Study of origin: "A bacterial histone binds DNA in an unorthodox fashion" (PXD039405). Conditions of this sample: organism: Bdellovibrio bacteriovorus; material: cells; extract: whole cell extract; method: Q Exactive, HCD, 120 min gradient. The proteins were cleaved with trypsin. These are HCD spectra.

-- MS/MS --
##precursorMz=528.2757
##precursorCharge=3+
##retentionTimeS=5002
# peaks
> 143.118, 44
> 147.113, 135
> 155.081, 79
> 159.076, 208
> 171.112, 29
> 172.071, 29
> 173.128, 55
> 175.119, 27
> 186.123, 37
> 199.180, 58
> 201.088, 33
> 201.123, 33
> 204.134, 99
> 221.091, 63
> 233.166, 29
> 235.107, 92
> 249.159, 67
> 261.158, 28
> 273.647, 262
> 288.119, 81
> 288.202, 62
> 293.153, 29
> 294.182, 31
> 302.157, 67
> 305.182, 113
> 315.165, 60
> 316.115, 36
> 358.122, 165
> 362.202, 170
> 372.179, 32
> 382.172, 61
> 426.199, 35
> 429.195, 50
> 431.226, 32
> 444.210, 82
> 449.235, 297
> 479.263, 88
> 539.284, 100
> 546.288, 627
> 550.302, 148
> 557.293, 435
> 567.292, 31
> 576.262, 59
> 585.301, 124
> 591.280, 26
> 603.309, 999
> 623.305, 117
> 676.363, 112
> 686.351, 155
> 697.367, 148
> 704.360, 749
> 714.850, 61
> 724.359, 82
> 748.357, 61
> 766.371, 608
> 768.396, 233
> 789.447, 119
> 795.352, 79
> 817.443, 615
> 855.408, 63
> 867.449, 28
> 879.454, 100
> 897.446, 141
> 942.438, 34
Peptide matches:
1. KGEELFLYGPSGTGK	99%
PTMs: none
Elemental formula: C72H111N17O23
Calculated mass: 1581.8039 Da
Share of listed intensity explained: 75%
Bonds covered: 13 of 14
Organism: Bdellovibrio bacteriovorus
Peak identities: 603.309 y7 | 704.360 b6 | 546.288 y6 | 817.443 b7 | 766.371 y8 | 557.293 b5 | 449.235 y5 | 273.647 y6++ | 159.076 internal GT | 362.202 y4 | 686.351 b6-H2O | 147.113 y1 | 585.301 y7-H2O | 789.447 a7 | 305.182 y3 | 676.363 a6 | 539.284 b5-H2O | 879.454 y9 | 204.134 y2 | 444.210 b4 | 155.081 internal GP | 302.157 y7++ | 221.091 internal YG | 748.357 y8-H2O | 315.165 b3 | 429.195 internal GEEL | 186.123 b2 | 316.115 internal GEE | 426.199 b4-H2O | 431.226 y5-H2O | 233.166 internal LF-CO | 293.153 y7-H2O++ | 261.158 internal LF